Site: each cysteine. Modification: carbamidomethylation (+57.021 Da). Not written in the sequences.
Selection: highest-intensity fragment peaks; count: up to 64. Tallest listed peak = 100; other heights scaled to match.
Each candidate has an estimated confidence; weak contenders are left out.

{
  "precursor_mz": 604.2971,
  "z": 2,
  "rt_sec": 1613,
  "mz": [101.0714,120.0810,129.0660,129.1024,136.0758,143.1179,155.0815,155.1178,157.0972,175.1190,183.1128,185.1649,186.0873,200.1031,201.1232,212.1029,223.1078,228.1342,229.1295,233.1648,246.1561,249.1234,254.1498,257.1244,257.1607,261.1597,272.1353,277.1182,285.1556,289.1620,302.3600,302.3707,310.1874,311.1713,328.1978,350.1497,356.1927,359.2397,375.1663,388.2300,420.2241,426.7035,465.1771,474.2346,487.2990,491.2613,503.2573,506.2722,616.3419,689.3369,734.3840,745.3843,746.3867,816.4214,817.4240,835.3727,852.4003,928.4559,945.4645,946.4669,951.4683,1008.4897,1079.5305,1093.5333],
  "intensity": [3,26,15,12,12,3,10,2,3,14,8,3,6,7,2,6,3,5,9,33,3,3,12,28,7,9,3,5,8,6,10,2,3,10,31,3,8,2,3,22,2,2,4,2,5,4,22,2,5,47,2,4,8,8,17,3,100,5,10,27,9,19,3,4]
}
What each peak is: 101.0714: a2 | 129.0660: b2 | 129.1024: internal GV-CO | 136.0758: immonium Y | 157.0972: internal GV | 175.1190: y1 | 186.0873: internal GAG | 200.1031: b3 | 228.1342: internal AGV | 229.1295: a4 | 257.1244: b4 | 272.1353: y2-NH3 | 285.1556: internal GAGV | 289.1620: y2 | 328.1978: a5 | 350.1497: internal YW | 356.1927: b5 | 388.2300: y3 | 426.7035: y6(2+) | 465.1771: internal YWD | 503.2573: y4 | 689.3369: y5 | 835.3727: y6-NH3 | 852.4003: y6 | 951.4683: y7 | 1008.4897: y8 | 1079.5305: y9
First choice: AGAGVYWDVNR
Est. probability: 0.99
Close rivals: none
Modifications: none
Molecular formula: C54H78N16O16
Theoretical neutral mass: 1206.5782 Da
Precursor error: +1.2 ppm
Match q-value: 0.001
Order not shown by the fragments: A1-G2

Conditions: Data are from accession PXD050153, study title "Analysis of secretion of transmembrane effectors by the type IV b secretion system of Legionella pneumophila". organism=Legionella pneumophila. enzyme=trypsin. Measured on Q Exactive (HCD).